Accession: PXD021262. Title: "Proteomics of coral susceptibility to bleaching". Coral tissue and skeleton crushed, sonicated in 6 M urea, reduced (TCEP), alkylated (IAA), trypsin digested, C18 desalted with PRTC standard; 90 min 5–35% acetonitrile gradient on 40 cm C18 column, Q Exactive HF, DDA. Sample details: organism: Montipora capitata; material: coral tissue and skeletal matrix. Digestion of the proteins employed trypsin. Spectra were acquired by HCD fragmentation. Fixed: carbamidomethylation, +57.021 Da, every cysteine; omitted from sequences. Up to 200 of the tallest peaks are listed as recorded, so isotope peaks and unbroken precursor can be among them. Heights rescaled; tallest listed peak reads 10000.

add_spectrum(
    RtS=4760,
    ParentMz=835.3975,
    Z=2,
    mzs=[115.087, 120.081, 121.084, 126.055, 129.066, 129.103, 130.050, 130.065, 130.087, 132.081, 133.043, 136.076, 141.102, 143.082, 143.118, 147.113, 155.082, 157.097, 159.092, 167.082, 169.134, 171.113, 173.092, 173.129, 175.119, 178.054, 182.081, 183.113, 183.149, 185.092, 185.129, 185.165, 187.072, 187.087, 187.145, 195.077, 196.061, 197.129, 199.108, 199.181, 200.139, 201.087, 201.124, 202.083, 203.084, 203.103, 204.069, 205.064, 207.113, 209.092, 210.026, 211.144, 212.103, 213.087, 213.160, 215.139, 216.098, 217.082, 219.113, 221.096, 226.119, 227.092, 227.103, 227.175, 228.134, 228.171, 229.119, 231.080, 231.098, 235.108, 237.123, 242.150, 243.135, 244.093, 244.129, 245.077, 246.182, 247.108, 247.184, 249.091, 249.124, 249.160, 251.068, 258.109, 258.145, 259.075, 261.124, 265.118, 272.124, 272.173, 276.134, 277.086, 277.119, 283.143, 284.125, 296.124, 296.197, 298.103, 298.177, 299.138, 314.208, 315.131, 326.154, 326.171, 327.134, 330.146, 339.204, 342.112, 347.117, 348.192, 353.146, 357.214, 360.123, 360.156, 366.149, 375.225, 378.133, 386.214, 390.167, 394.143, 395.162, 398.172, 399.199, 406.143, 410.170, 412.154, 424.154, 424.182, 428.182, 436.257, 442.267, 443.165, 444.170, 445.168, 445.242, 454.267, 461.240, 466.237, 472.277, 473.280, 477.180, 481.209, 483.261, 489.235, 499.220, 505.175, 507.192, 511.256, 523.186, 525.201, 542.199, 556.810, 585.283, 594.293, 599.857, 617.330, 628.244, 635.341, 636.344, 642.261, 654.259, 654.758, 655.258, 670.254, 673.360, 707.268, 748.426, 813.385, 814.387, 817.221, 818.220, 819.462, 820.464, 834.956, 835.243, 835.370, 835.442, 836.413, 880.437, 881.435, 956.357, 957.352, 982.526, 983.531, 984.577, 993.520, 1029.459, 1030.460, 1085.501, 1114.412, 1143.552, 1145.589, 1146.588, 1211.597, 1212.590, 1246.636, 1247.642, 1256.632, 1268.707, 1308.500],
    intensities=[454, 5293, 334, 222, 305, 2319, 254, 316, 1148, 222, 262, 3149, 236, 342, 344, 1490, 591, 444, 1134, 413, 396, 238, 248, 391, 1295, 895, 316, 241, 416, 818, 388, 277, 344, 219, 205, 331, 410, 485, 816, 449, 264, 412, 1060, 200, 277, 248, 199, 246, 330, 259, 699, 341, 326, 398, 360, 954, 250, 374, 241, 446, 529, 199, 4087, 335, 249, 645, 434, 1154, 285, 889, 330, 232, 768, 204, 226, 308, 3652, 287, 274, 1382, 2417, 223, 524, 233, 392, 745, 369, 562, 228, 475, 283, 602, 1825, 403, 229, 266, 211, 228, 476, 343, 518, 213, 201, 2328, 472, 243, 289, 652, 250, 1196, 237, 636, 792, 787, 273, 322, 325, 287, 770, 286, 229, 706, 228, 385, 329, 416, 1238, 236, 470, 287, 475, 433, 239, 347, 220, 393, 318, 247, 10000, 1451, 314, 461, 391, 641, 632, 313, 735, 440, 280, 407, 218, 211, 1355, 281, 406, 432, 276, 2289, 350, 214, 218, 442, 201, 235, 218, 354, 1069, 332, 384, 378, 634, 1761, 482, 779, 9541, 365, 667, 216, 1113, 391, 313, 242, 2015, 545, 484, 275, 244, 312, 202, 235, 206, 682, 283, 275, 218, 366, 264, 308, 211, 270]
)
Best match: FEM[Oxidation]TYYALYPEVK
Chance of being right: 99%
Other possibilities: none in contention
Calculated mass: 1668.7745 Da
Mass error: +3.5 ppm
Residues the ladder does not order: F1-E2
Annotation: Imm-F 120.081; Imm-F 13C 121.084; y1-H2O 129.103; y1-NH3 130.087; Imm-Y 136.076; y1 147.113; int AL 185.129; int PE-CO 199.108; int EV-CO 201.124; int YA-CO 207.113; int PE-H2O 209.092; int M[Oxidation]T-CO 221.096; int PE 227.103; y2-H2O 228.171; int EV 229.119; int M[Oxidation]T-H2O 231.080; int YA 235.108; int TY-CO 237.123; y2 246.182; int TY-H2O 247.108; y2 13C 247.184; int M[Oxidation]T 249.091; a2 249.124; int EM[Oxidation]-H2O 259.075; int YP 261.124; int TY 265.118; int EM[Oxidation] 277.086; b2 277.119; int YY-CO 299.138; int PEV 326.171; int YY 327.134; int YAL 348.192; y3-H2O 357.214; int EM[Oxidation]T-H2O 360.123; b3-CH4SO 360.156; y3 375.225; int EM[Oxidation]T 378.133; int YPE 390.167; int M[Oxidation]TY-H2O 394.143; int YYA 398.172; b3-H2O 406.143; int TYY-H2O 410.170; int M[Oxidation]TY 412.154; b3 424.154; int TYY 428.182; int ALYP 445.242; y4-H2O 454.267; y4 472.277; y4 13C 473.280; int YPEV 489.235; int TYYA 499.220; b4-H2O 507.192; int YYAL 511.256; b4 525.201; y5-H2O 617.330; y5 635.341; y5 13C 636.344; b5-H2O 670.254; y6 748.426; y7 819.462; y7 13C 820.464; y8 982.526; y8 13C 983.531; y9 1145.589; y9 13C 1146.588; y10 1246.636; y10 13C 1247.642